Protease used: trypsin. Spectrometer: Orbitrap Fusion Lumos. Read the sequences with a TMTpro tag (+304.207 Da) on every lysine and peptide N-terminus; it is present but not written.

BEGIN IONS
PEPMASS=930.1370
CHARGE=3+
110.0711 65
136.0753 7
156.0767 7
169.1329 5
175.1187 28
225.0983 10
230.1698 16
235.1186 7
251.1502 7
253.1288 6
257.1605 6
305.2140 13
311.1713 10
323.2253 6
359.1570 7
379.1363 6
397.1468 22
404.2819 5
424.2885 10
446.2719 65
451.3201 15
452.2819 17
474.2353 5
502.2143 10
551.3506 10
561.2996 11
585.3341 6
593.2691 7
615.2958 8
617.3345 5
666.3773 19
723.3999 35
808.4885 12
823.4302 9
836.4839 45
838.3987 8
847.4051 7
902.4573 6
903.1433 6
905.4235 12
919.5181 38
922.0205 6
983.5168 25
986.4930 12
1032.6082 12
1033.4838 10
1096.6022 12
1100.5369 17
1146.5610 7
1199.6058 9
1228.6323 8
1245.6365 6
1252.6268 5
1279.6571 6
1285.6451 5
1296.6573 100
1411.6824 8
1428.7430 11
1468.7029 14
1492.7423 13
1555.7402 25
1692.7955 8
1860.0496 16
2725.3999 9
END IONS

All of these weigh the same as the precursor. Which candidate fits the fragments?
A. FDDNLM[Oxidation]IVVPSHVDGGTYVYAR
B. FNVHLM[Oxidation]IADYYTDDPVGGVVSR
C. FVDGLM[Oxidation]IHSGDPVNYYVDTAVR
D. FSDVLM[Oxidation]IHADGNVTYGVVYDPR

Best fit: C
A count of matched b and y ions gives 3 for A, 2 for B, 21 for C and 2 for D.

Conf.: very high, 99%
What each peak is:
1296.6573  y11
110.0711  imm H
446.2719  y4
836.4839  b5
919.5181  b6-CH4SO
723.3999  b4
175.1187  y1
983.5168  b6
1555.7402  y14
397.1468  internal HSGD
666.3773  b3
452.2819  b1
1100.5369  y9
1468.7029  y13
305.2140  intact tag
1492.7423  b11
986.4930  y8
1096.6022  b7
1032.6082  b7-CH4SO
808.4885  a5
1428.7430  b11-CH4SO
561.2996  y5
424.2885  a1
225.0983  internal HS
551.3506  b2
311.1713  internal PVN
823.4302  y7
1199.6058  y10
1411.6824  y12
1692.7955  y15
251.1502  internal IH
136.0753  imm Y
257.1605  y2-NH3
617.3345  b8²⁺
474.2353  internal PVNY